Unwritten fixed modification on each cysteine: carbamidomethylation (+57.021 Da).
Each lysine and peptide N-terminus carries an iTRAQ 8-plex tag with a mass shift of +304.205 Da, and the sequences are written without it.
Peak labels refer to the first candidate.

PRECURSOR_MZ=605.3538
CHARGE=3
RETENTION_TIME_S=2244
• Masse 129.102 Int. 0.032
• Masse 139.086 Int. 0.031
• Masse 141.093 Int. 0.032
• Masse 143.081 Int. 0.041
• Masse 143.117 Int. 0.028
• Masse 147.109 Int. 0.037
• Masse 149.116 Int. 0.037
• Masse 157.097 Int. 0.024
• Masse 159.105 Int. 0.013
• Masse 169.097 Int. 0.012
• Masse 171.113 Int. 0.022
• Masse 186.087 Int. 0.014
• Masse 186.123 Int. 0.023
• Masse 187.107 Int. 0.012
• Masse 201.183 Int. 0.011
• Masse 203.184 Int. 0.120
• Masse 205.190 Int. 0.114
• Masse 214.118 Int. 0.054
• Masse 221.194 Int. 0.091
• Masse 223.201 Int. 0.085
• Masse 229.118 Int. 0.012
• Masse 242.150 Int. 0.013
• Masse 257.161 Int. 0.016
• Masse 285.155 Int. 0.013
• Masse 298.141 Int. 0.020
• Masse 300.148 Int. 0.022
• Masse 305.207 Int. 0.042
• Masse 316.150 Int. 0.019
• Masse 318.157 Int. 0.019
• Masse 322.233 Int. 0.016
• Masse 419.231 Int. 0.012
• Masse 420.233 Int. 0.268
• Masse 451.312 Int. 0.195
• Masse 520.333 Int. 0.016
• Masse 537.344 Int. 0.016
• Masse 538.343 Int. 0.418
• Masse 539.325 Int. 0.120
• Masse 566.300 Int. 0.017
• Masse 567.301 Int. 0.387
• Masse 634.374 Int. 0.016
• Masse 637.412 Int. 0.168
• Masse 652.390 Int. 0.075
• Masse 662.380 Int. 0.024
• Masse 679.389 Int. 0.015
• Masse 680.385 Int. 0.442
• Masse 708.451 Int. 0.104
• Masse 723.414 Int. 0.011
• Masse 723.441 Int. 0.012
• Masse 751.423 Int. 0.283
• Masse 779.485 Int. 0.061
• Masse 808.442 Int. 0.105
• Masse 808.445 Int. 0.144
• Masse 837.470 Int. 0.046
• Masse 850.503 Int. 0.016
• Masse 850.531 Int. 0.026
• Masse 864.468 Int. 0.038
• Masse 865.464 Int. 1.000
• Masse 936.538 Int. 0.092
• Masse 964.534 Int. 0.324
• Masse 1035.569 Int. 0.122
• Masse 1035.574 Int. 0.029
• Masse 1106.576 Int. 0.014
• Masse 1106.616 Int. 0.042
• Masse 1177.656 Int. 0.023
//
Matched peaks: y1 (451.312); y2 (538.343); y3 (637.412); y4 (708.451); y5 (779.485); y6 (850.531); b1 (420.233); b2 (567.301); b3 (680.385); b4 (751.423); b5 (808.445); b6 (865.464); b7 (964.534); b8 (1035.574); b9 (1106.616); b10 (1177.656); y2-H2O (520.333); b3-H2O (662.380); a3 (652.390); a6 (837.470); a7 (936.538); internal GV-CO (129.102); internal AA (143.081); internal VA-CO (143.117); internal GV (157.097); internal VS-H2O (169.097); internal VA (171.113); internal AGG (186.087); internal VS (187.107); internal GGV (214.118); internal LAG (242.150); internal AGGV (285.155)
Top candidate: DFLAGGVAAAVSK
How sure: near certain
Runners-up: none in contention
Modified residues: only the fixed ones; Elemental formula: C68[13C]14H136N20[15N]2O23; Share of listed intensity explained: 78%; Protein: ADP/ATP translocase (SLC25A4, A0ABI7X1I6); Residues: 11-23; Taxon: Felis catus; Neutral mass: 1813.040 Da; Residues the ladder does not order: none

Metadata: Derived from Felis catus. Conditions of this sample: time: 7 days post-infection. Protease: trypsin. Acquired on TripleTOF 5600.